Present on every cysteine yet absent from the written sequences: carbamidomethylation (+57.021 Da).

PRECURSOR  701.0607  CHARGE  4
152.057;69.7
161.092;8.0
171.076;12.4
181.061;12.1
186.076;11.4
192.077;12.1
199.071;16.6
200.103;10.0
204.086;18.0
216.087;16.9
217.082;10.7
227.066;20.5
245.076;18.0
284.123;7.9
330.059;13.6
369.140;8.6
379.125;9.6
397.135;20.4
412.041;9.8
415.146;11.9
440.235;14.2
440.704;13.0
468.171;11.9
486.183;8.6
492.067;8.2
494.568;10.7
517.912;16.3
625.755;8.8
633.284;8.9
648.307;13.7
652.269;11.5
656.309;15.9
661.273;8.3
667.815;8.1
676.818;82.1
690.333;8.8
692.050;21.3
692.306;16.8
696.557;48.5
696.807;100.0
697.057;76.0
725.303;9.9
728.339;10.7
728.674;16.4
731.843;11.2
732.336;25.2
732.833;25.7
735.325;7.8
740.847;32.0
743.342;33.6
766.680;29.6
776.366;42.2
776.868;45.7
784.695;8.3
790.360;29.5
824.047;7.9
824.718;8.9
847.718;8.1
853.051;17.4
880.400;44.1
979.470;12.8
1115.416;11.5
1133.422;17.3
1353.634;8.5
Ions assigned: 440.235 = y4; 656.309 = y6 +SE; 743.342 = y7 +S; 880.400 = y8 +H; 440.704 = y8++; 979.470 = y9 +V; 648.307 = y12++ +TTN; 676.818 = y13++ +G; 740.847 = y14++ +Q; 776.366 = y15++ +A; 517.912 = y15+++; 728.339 = y21+++; 766.680 = y22+++ +D; 790.360 = y23+++ +A; 824.047 = y24+++ +T; 853.051 = y25+++ +S; 245.076 = b2 +ED; 625.755 = b12++; 661.273 = b13++ +A; 725.303 = b14++ +Q; 667.815 = y13-H2O++; 731.843 = y14-H2O++; 732.336 = y14-NH3++; 227.066 = b2-H2O; 415.146 = b4-H2O; 486.183 = b5-H2O; 1133.422 = b11-H2O; 652.269 = b13-H2O++; 217.082 = a2; 696.557 = precursor-H2O++++; 696.807 = precursor-NH3++++; 200.103 = internal AQ; 697.057 = precursor-NH3++++ iso1; 728.674 = y21+++ iso1; 732.833 = y14-NH3++ iso1; 776.868 = y15++ iso1
Peptide: EDSTADDSKDSVAQGTTNVHSSEHAGR - very high
Mods: none
Backbone bonds with an ion: 14 of 26

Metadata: Peptides were generated by digestion with trypsin. Fragmentation = HCD.